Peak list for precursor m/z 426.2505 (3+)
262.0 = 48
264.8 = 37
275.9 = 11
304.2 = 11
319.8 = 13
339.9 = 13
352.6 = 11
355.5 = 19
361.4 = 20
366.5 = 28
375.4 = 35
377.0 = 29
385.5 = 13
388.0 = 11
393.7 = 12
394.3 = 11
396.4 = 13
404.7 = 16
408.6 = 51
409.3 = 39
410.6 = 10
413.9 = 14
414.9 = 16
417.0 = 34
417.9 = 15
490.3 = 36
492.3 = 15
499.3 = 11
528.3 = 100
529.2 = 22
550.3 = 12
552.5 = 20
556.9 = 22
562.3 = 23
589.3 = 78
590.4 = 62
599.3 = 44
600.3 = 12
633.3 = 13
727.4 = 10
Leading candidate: PGKPAVQAPAAAAK
Confidence in the match: high
Mods: none
Theoretical neutral mass: 1275.7299 Da
Precursor error: -0.2 ppm
Bonds covered: 4 of 13
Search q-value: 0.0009
Annotation:
- y6, 528.3
- y6^2, 264.8
- y7, 599.3
- y8, 727.4
- y9^2, 413.9
- b6, 550.3
- b6^2, 275.9
- b7^2, 339.9
- b8^2, 375.4
- b9-18^2, 414.9
- y6 13C, 529.2
- y7 13C, 600.3

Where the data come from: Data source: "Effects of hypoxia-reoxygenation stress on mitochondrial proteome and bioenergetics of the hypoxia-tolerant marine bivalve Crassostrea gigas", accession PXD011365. The sample is from Magallana gigas. Experimental condition: material: gill mitochondria; extract: phosphoprotein-enriched mitochondrial proteins. Digestion: trypsin. Fragment m/z values are accurate only to about 0.5.